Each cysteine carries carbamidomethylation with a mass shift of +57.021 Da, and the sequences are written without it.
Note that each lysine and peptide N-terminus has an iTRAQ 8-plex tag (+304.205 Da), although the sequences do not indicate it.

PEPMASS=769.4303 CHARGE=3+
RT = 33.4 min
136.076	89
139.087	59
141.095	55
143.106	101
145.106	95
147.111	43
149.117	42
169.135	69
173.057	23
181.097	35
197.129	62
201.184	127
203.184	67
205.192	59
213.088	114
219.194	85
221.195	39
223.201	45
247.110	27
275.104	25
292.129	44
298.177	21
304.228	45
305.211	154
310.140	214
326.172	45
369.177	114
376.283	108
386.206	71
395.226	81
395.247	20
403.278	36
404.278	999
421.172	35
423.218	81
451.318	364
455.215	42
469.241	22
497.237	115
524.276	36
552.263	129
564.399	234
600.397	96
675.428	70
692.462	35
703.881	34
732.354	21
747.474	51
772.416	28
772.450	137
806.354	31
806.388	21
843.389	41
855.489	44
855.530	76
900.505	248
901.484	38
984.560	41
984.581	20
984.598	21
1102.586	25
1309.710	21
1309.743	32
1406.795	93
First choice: VPVGDQPPDIEYQIK (prob. 99%)
Modifications: only the fixed ones | Precursor mass error: -3.8 ppm | Measured neutral mass: 2305.269 Da | Order not shown by the fragments: P2-V3, G4-D5, P8-I10
Fragment matches:
- 451.32: y1
- 564.40: y2
- 692.46: y3
- 855.53: y4
- 984.56: y5
- 1309.74: y8
- 1406.80: y9
- 404.28: b1
- 600.40: b3
- 772.45: b5
- 900.51: b6
- 675.43: y3-NH3
- 376.28: a1
- 169.14: int(PV-CO)
- 173.06: int(GD)
- 197.13: int(PV)
- 213.09: int(PD)
- 292.13: int(YQ)
- 310.14: int(PPD)
- 326.17: int(PDI)
- 369.18: int(PVGD)
- 421.17: int(EYQ)
- 455.22: int(PDIE)
- 497.24: int(PVGDQ)
- 552.26: int(PPDIE)
- 136.08: immonium Y
- 305.21: intact tag

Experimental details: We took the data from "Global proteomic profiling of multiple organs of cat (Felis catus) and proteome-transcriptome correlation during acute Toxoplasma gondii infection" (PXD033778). Sample organism: Felis catus. Recorded for this sample: time: 7 days post-infection. The protein sample was treated with trypsin for digestion. Data were collected on TripleTOF 5600.